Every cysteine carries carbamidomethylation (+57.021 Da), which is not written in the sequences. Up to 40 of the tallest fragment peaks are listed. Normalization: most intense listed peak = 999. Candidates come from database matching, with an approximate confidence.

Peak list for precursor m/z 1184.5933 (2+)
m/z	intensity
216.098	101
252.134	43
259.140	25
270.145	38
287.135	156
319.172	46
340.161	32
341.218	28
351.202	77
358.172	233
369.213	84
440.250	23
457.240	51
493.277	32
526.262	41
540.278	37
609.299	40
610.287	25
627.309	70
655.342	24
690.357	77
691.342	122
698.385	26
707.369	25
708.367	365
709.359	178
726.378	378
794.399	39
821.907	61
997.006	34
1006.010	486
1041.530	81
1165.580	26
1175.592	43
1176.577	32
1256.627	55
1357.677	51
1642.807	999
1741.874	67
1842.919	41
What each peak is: 319.172 y3 | 707.369 y7 | 794.399 y8 | 1256.627 y12 | 1357.677 y13 | 1642.807 y16 | 821.907 y16^2 | 1741.874 y17 | 1842.919 y18 | 1006.010 y20^2 | 1041.530 y21^2 | 216.098 b2 | 287.135 b3 | 358.172 b4 | 526.262 b6 | 627.309 b7 | 726.378 b8 | 997.006 y20-H2O^2 | 340.161 b4-H2O | 609.299 b7-H2O | 610.287 b7-NH3 | 708.367 b8-H2O | 1165.580 b13-H2O | 259.140 a3 | 698.385 a8 | 1175.592 parent-H2O^2 | 252.134 internal-PAT-H2O | 270.145 internal-PAT | 369.213 internal-PATV
Best hit: NTAAPATVPSTTAPFFSSSTLGSR 0.90
Modified residues: none
Elemental formula: C103H162N28O36
Calculated mass: 2367.1707 Da
Precursor mass error: +0.6 ppm
Measured neutral mass: 2367.172 Da
Order not shown by the fragments: N1-T2, P5-A6, P9-T11, A13-F16, S18-L21, G22-R24

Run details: Precursors were fragmented using HCD. Source: synthetic peptides.